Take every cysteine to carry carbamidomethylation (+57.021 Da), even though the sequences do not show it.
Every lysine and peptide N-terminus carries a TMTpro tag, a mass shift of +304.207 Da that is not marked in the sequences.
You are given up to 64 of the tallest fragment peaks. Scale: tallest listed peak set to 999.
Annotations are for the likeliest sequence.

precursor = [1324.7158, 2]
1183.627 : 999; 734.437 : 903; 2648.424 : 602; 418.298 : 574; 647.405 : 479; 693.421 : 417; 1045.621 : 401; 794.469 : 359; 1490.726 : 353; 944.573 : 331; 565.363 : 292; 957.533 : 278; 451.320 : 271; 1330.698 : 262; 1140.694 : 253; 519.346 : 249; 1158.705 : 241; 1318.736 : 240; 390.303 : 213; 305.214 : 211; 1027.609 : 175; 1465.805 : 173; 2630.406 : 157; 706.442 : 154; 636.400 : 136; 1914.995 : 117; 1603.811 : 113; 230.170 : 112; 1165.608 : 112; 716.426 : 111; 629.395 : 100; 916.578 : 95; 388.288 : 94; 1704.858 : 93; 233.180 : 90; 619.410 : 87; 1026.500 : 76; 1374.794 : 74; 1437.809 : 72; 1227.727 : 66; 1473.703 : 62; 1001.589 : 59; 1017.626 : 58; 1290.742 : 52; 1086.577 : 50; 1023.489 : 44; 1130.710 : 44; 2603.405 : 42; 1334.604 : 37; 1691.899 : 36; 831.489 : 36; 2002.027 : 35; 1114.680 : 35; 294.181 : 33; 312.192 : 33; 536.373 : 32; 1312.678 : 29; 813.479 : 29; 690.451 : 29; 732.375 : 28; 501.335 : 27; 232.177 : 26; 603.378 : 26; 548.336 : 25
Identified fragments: 294.181 = int. PLT-18; 305.214 = whole tag; 312.192 = int. PLT; 390.303 = a1; 418.298 = b1; 451.320 = y1; 501.335 = b2-18; 519.346 = b2; 548.336 = y2-17; 565.363 = y2; 619.410 = a3; 629.395 = b3-18; 636.400 = y3; 647.405 = b3; 693.421 = y4; 706.442 = a4; 716.426 = b4-18; 732.375 = int. PLTICF; 734.437 = b4; 794.469 = y5; 813.479 = b5-18; 831.489 = b5; 916.578 = a6; 944.573 = b6; 957.533 = y6; 1017.626 = a7; 1027.609 = b7-18; 1045.621 = b7; 1086.577 = y7; 1130.710 = a8; 1140.694 = b8-18; 1158.705 = b8; 1165.608 = y8-18; 1183.627 = y8; 1290.742 = a9; 1312.678 = y9-18; 1318.736 = b9; 1330.698 = y9; 1437.809 = a10; 1465.805 = b10; 1473.703 = y10-17; 1490.726 = y10; 1603.811 = y11; 1691.899 = b12; 1704.858 = y12; 1914.995 = y14; 2002.027 = y15; 2648.424 = p
Call: ITQSPLTICFPEYTGANK (almost certain)
Mods: only the fixed ones
Theoretical neutral mass: 2647.4177 Da
Intensity explained: 91%
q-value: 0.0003

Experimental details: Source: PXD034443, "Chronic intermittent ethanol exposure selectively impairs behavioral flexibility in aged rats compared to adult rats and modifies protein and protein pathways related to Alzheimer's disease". organism=Rattus norvegicus. Sample conditions: material: hippocampus; time: aged (70 weeks old at start); tmt mix: ethanol gavage and water gavage rats; fraction: 13. For digestion, trypsin was used. The mass spectrometer used for acquisition was Q Exactive HF.